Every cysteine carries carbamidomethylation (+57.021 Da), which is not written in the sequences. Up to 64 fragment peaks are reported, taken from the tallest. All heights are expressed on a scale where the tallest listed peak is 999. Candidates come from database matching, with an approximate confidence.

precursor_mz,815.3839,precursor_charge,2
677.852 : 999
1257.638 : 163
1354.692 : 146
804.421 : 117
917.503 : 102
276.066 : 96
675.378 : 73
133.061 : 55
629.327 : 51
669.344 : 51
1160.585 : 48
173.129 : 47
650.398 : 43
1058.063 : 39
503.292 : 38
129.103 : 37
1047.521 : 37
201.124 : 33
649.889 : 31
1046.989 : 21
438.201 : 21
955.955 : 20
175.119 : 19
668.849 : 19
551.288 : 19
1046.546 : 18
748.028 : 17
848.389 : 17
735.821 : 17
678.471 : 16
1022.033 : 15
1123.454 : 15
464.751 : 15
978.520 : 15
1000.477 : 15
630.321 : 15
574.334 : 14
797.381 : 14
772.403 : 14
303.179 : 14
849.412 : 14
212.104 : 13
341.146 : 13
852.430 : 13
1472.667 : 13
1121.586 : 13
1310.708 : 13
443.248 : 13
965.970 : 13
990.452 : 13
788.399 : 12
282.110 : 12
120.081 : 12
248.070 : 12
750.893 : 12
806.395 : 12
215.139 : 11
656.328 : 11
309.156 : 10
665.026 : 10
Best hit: DCPPNELETASLGAR, probability 0.99
Chemical formula: C66H108N20O26S; Calculated monoisotopic mass: 1628.7464 Da; Matched intensity: 76%; Backbone bonds with an ion: 11 of 14; Protein: Zinc finger homeobox protein 4 (ZFHX4, Q86UP3); Taxon: Homo sapiens; Order not shown by the fragments: D1-C2, S11-L12, G13-A14
Interpreted peaks: 173.129 (int SL-CO), 175.119 (y1), 201.124 (int SL), 212.104 (int PN), 248.070 (a2), 276.066 (b2), 303.179 (y3), 309.156 (int PPN), 341.146 (int PNE), 438.201 (int PPNE), 503.292 (y5), 574.334 (y6), 629.327 (y12++), 668.849 (y13-H2O++), 669.344 (y13-NH3++), 675.378 (y7), 677.852 (y13++), 804.421 (y8), 917.503 (y9), 1046.546 (y10), 1160.585 (y11), 1257.638 (y12), 1354.692 (y13)

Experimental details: The material is from Homo sapiens. Sample conditions: strain: U2OS; treatment: untreated; time: 0 h; extract: His10-SUMO-2 conjugate purification (denaturing). Enzymatic digestion was performed using trypsin. Frag. method: HCD.